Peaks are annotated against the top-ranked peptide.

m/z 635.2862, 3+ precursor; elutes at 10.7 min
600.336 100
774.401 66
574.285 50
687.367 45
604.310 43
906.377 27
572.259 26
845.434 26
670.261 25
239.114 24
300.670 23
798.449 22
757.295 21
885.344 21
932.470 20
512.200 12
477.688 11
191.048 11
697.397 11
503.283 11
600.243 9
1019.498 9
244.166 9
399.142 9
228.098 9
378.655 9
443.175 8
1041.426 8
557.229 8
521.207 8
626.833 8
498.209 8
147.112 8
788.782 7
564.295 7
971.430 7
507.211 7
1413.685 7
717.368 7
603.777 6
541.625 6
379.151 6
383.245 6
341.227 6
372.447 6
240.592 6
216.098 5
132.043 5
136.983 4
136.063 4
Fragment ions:
  147.112 y1
  216.098 internal SQ
  239.114 b2
  300.670 y6^2+
  379.151 b7^2+
  399.142 b3
  443.175 b8^2+
  477.688 b9-H2O^2+
  498.209 b4
  503.283 y5
  521.207 b10-H2O^2+
  574.285 y12^2+
  600.243 b12-H2O^2+
  600.336 y6
  670.261 b6
  687.367 y7
  757.295 b7
  774.401 y8
  845.434 y9
  885.344 b8
  932.470 y10
  1019.498 y11
Interpretation: THC[Carbamidomethyl]VGDSQSSASSPPATSK
Confidence: secure, 99%
Modified residues: carbamidomethylation on C3 | Precursor error: -0.5 ppm | Bonds covered: 13 of 18

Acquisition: The sample was taken from Homo sapiens. The sample was digested using trypsin. Precursors were fragmented using HCD.